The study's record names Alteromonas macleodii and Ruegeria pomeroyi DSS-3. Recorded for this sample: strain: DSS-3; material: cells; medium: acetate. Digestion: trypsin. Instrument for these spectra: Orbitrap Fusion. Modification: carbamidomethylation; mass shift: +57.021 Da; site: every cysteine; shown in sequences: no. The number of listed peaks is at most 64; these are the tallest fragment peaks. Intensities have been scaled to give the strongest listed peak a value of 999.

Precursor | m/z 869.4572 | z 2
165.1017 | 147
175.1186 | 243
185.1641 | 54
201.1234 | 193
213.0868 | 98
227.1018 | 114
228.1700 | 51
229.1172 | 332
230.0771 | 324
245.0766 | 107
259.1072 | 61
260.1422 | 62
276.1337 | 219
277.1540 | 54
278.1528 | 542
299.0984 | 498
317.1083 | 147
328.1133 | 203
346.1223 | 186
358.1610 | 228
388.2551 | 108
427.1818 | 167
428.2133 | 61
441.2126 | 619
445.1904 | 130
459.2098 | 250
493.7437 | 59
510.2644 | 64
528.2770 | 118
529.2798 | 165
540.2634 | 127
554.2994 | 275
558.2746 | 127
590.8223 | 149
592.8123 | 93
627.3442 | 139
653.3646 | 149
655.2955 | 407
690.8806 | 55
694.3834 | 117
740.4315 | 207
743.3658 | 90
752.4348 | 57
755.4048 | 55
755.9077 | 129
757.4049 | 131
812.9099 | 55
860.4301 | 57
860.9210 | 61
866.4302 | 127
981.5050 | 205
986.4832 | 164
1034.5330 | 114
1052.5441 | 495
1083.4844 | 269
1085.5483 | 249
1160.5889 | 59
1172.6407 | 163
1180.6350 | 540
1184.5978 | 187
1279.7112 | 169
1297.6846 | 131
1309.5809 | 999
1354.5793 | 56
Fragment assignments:
- y2 +MK, 278.1528
- y3 +Y, 441.2126
- y4 +L, 554.2994
- y5 +V, 653.3646
- y6 +V, 752.4348
- y8 +ND, 981.5050
- y9 +A, 1052.5441
- y10 +K, 1180.6350
- y10^2, 590.8223
- y11 +V, 1279.7112
- y12^2 +T, 690.8806
- y13^2 +E, 755.4048
- y14^2 +D, 812.9099
- b2 +ID, 229.1172
- b3 +E, 358.1610
- b4 +T, 459.2098
- b5 +V, 558.2746
- b7 +KA, 757.4049
- b9 +ND, 986.4832
- b9^2, 493.7437
- b10 +V, 1085.5483
- b11 +V, 1184.5978
- b11^2, 592.8123
- b12 +L, 1297.6846
- y2-H2O, 260.1422
- y9-H2O, 1034.5330
- b5-H2O, 540.2634
- a2, 201.1234
- VK internal, 228.1700
- ND internal, 230.0771
- DE internal, 245.0766
- LY internal, 277.1540
- DET-H2O internal, 328.1133
- DET internal, 346.1223
- NDVV internal, 428.2133
- DETV internal, 445.1904
Candidate: IDETVKANDVVLYMK
Certainty: secure
PTMs: none
Chemical formula: C77H128N18O25S
Calculated mass: 1736.9019 Da
Intensity explained: 58%
Backbone bonds with an ion: 12 of 14
From protein: Glutaredoxin (SPO1868, Q5LSA0)